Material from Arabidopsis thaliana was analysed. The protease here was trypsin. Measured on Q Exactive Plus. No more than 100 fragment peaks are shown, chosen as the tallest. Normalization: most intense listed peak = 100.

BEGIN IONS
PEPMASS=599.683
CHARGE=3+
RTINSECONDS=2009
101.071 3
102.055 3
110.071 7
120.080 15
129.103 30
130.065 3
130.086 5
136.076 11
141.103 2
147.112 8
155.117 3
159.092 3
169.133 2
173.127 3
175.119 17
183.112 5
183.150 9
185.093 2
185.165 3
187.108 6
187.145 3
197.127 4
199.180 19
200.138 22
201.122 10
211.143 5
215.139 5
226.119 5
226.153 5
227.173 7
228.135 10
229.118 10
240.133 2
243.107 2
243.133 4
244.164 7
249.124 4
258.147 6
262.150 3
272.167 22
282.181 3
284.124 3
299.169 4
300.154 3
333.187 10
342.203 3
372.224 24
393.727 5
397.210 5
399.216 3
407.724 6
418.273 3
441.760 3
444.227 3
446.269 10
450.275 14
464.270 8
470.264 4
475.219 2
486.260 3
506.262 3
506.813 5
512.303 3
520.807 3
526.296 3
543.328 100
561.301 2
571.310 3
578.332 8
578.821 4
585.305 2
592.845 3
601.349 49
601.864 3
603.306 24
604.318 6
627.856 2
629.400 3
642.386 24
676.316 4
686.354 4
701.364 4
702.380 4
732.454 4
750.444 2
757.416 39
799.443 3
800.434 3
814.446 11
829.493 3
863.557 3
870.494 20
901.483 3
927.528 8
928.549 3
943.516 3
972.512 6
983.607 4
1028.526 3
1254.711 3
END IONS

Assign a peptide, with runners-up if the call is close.
- KPAM(ox)KEIIIDVPLASR (99%)

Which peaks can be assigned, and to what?
- 102.055: E immonium
- 175.119: y1
- 226.153: b2
- 262.150: y2
- 272.167: y5++
- 282.181: int. PLA
- 333.187: y3
- 342.203: int. IID
- 399.216: b7-NH3++
- 407.724: b7++
- 444.227: b4
- 446.269: y4
- 464.270: b8++
- 512.303: b9-NH3++
- 520.807: b9++
- 526.296: y5-NH3
- 543.328: y5
- 578.332: b10++
- 627.856: b11++
- 642.386: y6
- 686.354: int. PAM(ox)KEI
- 701.364: b6
- 750.444: b7-CH4SO
- 757.416: y7
- 814.446: b7
- 870.494: y8
- 927.528: b8
- 1254.711: b11

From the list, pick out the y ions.
y1, y2, y3, y4, y5, y6, y7 and y8.

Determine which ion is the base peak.
Identity of m/z 543.328: y5 - the last 5 residues (PLASR), charge 1+.

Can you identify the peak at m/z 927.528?
Peak m/z 927.528 -> b8: the first 8 residues (KPAMKEII), charge 1+.

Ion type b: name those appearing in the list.
b2, b4, b6, b7, b8, b9, b10 and b11.